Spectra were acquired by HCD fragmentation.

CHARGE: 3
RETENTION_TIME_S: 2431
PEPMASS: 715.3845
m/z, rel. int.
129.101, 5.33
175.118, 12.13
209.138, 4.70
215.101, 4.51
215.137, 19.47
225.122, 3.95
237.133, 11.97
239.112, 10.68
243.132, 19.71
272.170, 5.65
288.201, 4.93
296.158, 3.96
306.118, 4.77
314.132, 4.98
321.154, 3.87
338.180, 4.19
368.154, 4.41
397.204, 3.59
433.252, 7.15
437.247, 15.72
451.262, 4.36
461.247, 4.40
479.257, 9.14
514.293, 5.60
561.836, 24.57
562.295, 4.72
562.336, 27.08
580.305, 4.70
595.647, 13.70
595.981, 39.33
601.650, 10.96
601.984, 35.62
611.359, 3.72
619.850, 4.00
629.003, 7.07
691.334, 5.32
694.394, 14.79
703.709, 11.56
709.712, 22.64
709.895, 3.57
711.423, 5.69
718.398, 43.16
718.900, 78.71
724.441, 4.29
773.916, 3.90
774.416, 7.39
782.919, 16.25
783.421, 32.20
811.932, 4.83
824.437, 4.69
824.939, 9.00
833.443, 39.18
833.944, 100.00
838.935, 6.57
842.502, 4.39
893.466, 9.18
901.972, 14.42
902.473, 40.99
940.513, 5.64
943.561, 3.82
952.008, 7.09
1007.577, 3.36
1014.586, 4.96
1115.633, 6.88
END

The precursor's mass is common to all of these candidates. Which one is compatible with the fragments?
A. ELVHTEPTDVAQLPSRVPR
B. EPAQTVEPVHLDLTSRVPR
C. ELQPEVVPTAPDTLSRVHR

Result: A, ELVHTEPTDVAQLPSRVPR.

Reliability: secure, 99%
Annotated peaks: y1 175.12, y2 272.17, y6 711.42, y10++ 561.84, y13++ 718.40, y14++ 782.92, y15++ 833.44, y16++ 901.97, y16+++ 601.65, b2 243.13, b4 479.26, b5 580.31, y6-NH3 694.39, y14-H2O++ 773.92, y15-H2O++ 824.44, y16-NH3++ 893.47, b2-H2O 225.12, b4-H2O 461.25, b5-H2O 562.30, b6-H2O 691.33, a2 215.14, a4 451.26, precursor-NH3+++ 709.71, int PTD 314.13, int VHT 338.18, int HTE 368.15, y10++ 13C 562.34, y15-H2O++ 13C 824.94